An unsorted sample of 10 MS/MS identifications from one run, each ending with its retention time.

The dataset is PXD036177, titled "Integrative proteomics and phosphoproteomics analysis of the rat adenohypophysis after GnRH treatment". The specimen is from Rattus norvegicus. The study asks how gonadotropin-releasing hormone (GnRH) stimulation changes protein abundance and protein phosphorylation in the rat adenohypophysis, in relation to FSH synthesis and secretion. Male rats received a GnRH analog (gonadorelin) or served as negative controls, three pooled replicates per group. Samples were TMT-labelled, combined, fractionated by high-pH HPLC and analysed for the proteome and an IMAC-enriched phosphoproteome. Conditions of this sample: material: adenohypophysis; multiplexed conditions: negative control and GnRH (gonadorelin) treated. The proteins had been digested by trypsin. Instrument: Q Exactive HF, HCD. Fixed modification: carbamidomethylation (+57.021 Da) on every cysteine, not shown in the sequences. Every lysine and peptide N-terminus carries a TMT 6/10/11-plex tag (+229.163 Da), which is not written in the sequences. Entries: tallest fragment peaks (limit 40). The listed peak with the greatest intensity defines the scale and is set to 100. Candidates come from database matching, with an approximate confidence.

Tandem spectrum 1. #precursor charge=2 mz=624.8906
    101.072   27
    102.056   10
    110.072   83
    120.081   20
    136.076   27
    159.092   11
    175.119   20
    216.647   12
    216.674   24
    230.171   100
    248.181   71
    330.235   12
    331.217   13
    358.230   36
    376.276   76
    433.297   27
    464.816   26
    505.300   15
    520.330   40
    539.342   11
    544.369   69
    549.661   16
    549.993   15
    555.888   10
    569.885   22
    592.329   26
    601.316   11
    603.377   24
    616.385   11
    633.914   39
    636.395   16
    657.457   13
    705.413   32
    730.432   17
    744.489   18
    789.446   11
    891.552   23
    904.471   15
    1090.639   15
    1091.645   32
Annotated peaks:
m/z 376.276: y1 +K
m/z 544.369: y3 +PA
m/z 657.457: y4 +L
m/z 744.489: y5 +S
m/z 891.552: y6 +F
m/z 358.230: b1 +Q
m/z 505.300: b2 +F
m/z 592.329: b3 +S
m/z 705.413: b4 +L
m/z 330.235: a1
m/z 616.385: p-NH3^2+
m/z 101.072: Q immonium
m/z 120.081: F immonium
m/z 230.171: cleaved tag
Possible sequences:
#1 QFSLPAK	high
Eluted at 38.7 min

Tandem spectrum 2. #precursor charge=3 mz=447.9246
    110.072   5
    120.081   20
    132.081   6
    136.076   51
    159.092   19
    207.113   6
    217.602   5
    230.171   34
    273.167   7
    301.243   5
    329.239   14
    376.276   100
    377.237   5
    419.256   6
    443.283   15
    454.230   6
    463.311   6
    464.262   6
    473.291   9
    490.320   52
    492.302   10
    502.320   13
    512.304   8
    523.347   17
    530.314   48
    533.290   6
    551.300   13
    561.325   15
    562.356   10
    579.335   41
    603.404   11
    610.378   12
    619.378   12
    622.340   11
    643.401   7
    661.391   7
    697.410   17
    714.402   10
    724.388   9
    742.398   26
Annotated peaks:
m/z 376.276: y1 +K
m/z 562.356: y2 +W
m/z 619.378: y3 +G
m/z 551.300: b3 +SFS
m/z 622.340: b4 +A
m/z 273.167: y2-NH3^2+
m/z 533.290: b3-H2O
m/z 120.081: F immonium
m/z 159.092: W immonium
m/z 230.171: cleaved tag
Possible sequences:
#1 SFSATGWK	high
Eluted at 37.9 min

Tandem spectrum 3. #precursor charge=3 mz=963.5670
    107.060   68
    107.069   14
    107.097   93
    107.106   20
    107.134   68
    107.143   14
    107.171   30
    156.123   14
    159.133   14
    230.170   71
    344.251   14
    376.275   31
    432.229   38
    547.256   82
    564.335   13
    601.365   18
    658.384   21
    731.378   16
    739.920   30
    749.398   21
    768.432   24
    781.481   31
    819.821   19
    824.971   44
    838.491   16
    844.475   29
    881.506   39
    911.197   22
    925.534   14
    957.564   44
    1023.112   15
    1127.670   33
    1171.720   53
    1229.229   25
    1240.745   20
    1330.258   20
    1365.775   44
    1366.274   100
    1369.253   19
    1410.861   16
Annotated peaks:
m/z 376.275: y1 +K
m/z 1127.670: y5
m/z 564.335: y5^2+
m/z 1240.745: y6 +L
m/z 1410.861: y8 +GL
m/z 1023.112: y11^2+ +KNY
m/z 1171.720: y14^2+ +ALL
m/z 781.481: y14^3+
m/z 1229.229: y15^2+ +D
m/z 819.821: y15^3+
m/z 432.229: b2 +SD
m/z 547.256: b3 +D
m/z 731.378: b5 +AL
m/z 601.365: b7^2+ +LK
m/z 658.384: b8^2+ +N
m/z 739.920: b9^2+ +Y
m/z 768.432: b10^2+ +G
m/z 824.971: b11^2+ +L
m/z 881.506: b12^2+ +L
m/z 957.564: p-H2O^3+
m/z 230.170: cleaved tag
Possible sequences:
#1 SDDALLKNYGLLSCFKK	high
Eluted at 47.2 min

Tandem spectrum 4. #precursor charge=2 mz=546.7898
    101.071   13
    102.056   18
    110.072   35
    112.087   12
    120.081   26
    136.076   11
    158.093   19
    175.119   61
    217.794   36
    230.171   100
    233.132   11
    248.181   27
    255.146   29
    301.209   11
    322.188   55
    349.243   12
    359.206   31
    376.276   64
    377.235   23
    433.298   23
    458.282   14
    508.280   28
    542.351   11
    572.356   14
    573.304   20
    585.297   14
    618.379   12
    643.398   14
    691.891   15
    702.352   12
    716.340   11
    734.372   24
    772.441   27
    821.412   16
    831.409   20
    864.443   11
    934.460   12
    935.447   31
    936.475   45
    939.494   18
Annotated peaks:
m/z 175.119: y1 +R
m/z 359.206: y3 +SP
m/z 585.297: y5 +PE
m/z 716.340: y6 +M
m/z 377.235: b1 +F
m/z 508.280: b2 +M
m/z 734.372: b4 +PE
m/z 821.412: b5 +S
m/z 158.093: y1-NH3
m/z 255.146: y2-NH3
m/z 349.243: a1
m/z 102.056: E immonium
m/z 112.087: R-NH3 immonium
m/z 120.081: F immonium
m/z 230.171: cleaved tag
Possible sequences:
#1 FMPESPR	high
Eluted at 28.4 min

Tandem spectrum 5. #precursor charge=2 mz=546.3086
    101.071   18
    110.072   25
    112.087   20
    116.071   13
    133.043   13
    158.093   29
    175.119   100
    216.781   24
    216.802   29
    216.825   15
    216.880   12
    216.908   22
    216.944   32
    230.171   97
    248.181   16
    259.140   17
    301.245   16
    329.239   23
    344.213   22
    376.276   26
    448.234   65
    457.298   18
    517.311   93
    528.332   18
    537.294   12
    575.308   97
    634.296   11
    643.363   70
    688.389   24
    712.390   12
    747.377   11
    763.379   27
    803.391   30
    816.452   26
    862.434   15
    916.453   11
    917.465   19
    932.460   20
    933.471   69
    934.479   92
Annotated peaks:
m/z 175.119: y1 +R
m/z 517.311: y4 +LQT
m/z 763.379: y6 +MD
m/z 329.239: b1 +V
m/z 575.308: b3 +MD
m/z 688.389: b4 +L
m/z 816.452: b5 +Q
m/z 158.093: y1-NH3
m/z 259.140: y2-NH3
m/z 301.245: a1
m/z 101.071: Q immonium
m/z 112.087: R-NH3 immonium
m/z 230.171: cleaved tag
Possible sequences:
#1 VMDLQTR	high
Eluted at 27.4 min

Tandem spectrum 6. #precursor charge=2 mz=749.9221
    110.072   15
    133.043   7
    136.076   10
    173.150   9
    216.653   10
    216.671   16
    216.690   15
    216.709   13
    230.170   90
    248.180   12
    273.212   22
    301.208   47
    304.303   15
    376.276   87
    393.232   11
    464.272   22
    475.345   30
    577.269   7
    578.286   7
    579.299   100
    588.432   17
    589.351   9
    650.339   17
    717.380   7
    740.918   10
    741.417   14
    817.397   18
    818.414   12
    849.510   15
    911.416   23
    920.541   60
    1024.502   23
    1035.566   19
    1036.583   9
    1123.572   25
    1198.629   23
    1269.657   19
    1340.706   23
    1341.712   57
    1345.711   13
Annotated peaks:
m/z 376.276: y1 +K
m/z 475.345: y2 +V
m/z 588.432: y3 +L
m/z 849.510: y5 +TC
m/z 920.541: y6 +A
m/z 1035.566: y7 +D
m/z 1198.629: y8 +Y
m/z 301.208: b1 +A
m/z 464.272: b2 +Y
m/z 579.299: b3 +D
m/z 650.339: b4 +A
m/z 911.416: b6 +TC
m/z 1024.502: b7 +L
m/z 1123.572: b8 +V
m/z 273.212: a1
m/z 740.918: p-H2O^2+
m/z 741.417: p-NH3^2+
m/z 133.043: C(cam) immonium
m/z 136.076: Y immonium
m/z 230.170: cleaved tag
Possible sequences:
#1 AYDATCLVK	high
Eluted at 35.9 min

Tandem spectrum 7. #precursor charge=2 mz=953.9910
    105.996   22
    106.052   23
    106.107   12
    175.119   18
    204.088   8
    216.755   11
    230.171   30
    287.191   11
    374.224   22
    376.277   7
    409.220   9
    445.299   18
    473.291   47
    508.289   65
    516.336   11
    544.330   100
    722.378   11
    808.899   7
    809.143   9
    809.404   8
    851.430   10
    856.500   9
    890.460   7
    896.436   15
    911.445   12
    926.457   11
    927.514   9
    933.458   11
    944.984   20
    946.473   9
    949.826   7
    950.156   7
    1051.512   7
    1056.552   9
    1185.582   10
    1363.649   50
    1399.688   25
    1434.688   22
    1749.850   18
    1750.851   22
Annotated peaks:
m/z 175.119: y1 +R
m/z 409.220: y3 +FS
m/z 508.289: y4 +V
m/z 722.378: y6 +VD
m/z 851.430: y7 +E
m/z 1051.512: y9 +AE
m/z 1363.649: y12 +PSQ
m/z 1434.688: y13 +A
m/z 287.191: b1 +G
m/z 374.224: b2 +S
m/z 473.291: b3 +V
m/z 544.330: b4 +A
m/z 927.514: b8
m/z 1056.552: b9 +E
m/z 1399.688: b12 +EVD
m/z 445.299: a3
m/z 516.336: a4
m/z 944.984: p-H2O^2+
m/z 230.171: cleaved tag
Possible sequences:
#1 GSVAPSQAEEVDVFSR	high
Eluted at 37.5 min

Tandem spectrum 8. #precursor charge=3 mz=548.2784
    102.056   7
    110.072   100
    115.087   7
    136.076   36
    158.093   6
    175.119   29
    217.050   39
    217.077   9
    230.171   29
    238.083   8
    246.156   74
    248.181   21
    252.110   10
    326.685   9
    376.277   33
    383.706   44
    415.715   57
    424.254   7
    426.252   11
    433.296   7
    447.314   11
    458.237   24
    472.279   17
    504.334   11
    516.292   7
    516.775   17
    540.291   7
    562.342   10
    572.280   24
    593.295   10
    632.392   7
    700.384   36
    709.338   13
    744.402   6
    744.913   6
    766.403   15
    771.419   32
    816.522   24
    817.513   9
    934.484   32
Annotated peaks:
m/z 175.119: y1 +R
m/z 246.156: y2 +A
m/z 458.237: y4 +PD
m/z 572.280: y5 +N
m/z 709.338: y6 +H
m/z 700.384: b4
m/z 771.419: b5 +A
m/z 934.484: b6 +Y
m/z 593.295: b8^2+ +HN
m/z 158.093: y1-NH3
m/z 252.110: internal-HN
m/z 110.072: H immonium
m/z 136.076: Y immonium
m/z 230.171: cleaved tag
Possible sequences:
#1 QNIDAYHNPDAR	high
Eluted at 16.0 min

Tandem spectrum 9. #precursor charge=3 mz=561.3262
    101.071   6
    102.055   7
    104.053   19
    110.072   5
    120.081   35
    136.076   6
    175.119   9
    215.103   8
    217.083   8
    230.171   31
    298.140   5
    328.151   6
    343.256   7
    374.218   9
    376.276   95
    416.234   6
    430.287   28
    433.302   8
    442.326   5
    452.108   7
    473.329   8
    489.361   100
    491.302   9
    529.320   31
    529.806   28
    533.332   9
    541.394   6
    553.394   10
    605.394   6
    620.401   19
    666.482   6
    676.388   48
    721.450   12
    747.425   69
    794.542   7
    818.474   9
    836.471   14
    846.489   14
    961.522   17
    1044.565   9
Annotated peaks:
m/z 376.276: y1 +K
m/z 489.361: y2 +L
m/z 620.401: y3 +M
m/z 721.450: y4 +T
m/z 836.471: y5 +D
m/z 416.234: b2 +EG
m/z 529.320: b3 +I
m/z 676.388: b4 +F
m/z 747.425: b5 +A
m/z 846.489: b6 +V
m/z 961.522: b7 +D
m/z 1044.565: b8-H2O
m/z 215.103: internal-VD
m/z 217.083: internal-DT
m/z 102.055: E immonium
m/z 104.053: M immonium
m/z 120.081: F immonium
m/z 230.171: cleaved tag
Possible sequences:
#1 EGIFAVDTMLK	high
Eluted at 49.5 min

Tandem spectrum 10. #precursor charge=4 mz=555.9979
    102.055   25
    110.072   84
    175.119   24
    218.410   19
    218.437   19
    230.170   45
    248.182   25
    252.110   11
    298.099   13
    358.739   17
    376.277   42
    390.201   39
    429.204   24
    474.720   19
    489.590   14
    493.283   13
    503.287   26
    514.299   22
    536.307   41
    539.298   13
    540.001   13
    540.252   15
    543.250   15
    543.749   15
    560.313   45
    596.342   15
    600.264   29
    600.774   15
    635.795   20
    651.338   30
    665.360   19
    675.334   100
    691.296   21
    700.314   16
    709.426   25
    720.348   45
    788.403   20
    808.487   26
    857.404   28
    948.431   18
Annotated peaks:
m/z 376.277: y1 +K
m/z 536.307: y2 +C
m/z 651.338: y3 +D
m/z 788.403: y4 +H
m/z 948.431: y5 +C
m/z 474.720: y5^2+
m/z 543.250: y6^2+ +H
m/z 600.264: y7^2+ +N
m/z 635.795: y8^2+ +A
m/z 700.314: y9^2+ +E
m/z 390.201: b1 +C
m/z 503.287: b2 +L
m/z 560.313: b3 +G
m/z 675.334: b4 +D
m/z 691.296: y9-H2O^2+
m/z 540.001: p-CH4SO^4+
m/z 252.110: internal-NH
m/z 298.099: internal-HC
m/z 102.055: E immonium
m/z 110.072: H immonium
m/z 230.170: cleaved tag
m/z 540.252: p-CH4SO^4+ isotope
m/z 543.749: y6^2+ isotope
Possible sequences:
#1 CLGDM[+15.9949]EANHCHDCK	high
Eluted at 13.6 min